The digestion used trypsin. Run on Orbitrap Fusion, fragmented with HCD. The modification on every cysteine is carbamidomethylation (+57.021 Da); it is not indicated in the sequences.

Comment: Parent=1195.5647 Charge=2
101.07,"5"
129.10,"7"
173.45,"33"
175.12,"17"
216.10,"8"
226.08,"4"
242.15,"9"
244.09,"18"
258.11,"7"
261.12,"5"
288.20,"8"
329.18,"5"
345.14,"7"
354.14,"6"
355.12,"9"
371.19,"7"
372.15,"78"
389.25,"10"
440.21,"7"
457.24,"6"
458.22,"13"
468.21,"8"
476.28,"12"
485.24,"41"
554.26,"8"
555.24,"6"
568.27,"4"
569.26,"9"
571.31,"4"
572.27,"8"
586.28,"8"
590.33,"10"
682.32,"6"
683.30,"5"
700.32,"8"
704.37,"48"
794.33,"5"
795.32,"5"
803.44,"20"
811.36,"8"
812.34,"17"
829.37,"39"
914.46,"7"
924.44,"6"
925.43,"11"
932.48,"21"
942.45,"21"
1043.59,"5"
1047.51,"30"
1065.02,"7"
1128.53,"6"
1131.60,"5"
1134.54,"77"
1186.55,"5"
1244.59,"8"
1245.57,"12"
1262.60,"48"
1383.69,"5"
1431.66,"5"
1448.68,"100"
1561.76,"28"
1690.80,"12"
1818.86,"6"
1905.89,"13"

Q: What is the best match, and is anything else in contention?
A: NEQLSQEIWQSDEVNNSTLR [confident, 99%]

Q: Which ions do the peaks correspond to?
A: {"101.07": "immonium Q", "175.12": "y1", "216.10": "a2", "226.08": "b2-H2O", "242.15": "QL internal", "244.09": "b2", "258.11": "EQ internal", "288.20": "y2", "329.18": "QLS internal", "345.14": "SQE internal", "354.14": "b3-H2O", "355.12": "b3-NH3", "371.19": "EQL internal", "372.15": "b3", "389.25": "y3", "457.24": "a4", "458.22": "EQLS internal", "468.21": "b4-NH3", "476.28": "y4", "485.24": "b4", "554.26": "b5-H2O", "555.24": "b5-NH3", "572.27": "b5", "590.33": "y5", "682.32": "b6-H2O", "683.30": "b6-NH3", "700.32": "b6", "704.37": "y6", "803.44": "y7", "811.36": "b7-H2O", "812.34": "b7-NH3", "829.37": "b7", "914.46": "y8-H2O", "924.44": "b8-H2O", "925.43": "b8-NH3", "932.48": "y8", "942.45": "b8", "1047.51": "y9", "1065.02": "y18-H2O²⁺", "1128.53": "b9", "1134.54": "y10", "1186.55": "p-H2O²⁺", "1244.59": "y11-H2O", "1245.57": "y11-NH3", "1262.60": "y11", "1431.66": "y12-NH3", "1448.68": "y12", "1561.76": "y13", "1690.80": "y14", "1818.86": "y15", "1905.89": "y16"}

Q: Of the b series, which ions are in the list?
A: b2, b3, b4, b5, b6, b7, b8 and b9.

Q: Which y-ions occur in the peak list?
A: y1, y2, y3, y4, y5, y6, y7, y8, y9, y10, y11, y12, y13, y14, y15 and y16.

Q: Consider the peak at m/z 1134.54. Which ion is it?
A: Identity of m/z 1134.54: y10 - the last 10 residues (SDEVNNSTLR), charge 1+.